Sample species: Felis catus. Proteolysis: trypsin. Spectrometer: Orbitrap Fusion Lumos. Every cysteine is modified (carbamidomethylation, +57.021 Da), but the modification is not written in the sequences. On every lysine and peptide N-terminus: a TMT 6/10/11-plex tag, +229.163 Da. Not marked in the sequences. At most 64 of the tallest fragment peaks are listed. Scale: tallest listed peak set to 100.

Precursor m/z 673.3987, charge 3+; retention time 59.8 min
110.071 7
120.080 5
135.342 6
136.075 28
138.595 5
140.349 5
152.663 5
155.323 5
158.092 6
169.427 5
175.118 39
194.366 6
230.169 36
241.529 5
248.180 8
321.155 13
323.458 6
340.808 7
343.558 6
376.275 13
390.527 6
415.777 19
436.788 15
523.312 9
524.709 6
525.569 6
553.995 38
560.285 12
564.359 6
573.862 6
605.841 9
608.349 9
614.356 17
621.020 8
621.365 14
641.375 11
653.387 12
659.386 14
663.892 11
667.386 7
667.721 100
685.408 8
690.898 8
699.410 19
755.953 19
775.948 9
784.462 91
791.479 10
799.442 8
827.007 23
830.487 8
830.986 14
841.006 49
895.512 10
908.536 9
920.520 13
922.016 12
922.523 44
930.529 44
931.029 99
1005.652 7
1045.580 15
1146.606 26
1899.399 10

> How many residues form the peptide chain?
Peptide length = 13 residues.

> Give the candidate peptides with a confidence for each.
EKRPEEVALGLYR, 99%

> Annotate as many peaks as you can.
- 667.721: parent-NH3+++
- 784.462: b(10)++
- 841.006: b(11)++
- 922.523: b(12)++
- 175.118: y(1)
- 553.995: y(12)+++
- 230.169: tag ion
- 136.075: immonium Y
- 1146.606: y(10)
- 755.953: b(9)++
- 699.410: b(8)++
- 614.356: b(6)++
- 436.788: b(3)++
- 830.986: y(12)++ iso1
- 621.365: y(5)
- 920.520: y(8)
- 321.155: y(2)-NH3
- 663.892: b(7)++
- 791.479: y(7)
- 605.841: b(6)-NH3++
- 775.948: b(10)-NH3++
- 690.898: b(8)-NH3++
- 830.487: y(12)++
- 667.386: parent-H2O+++
- 158.092: y(1)-NH3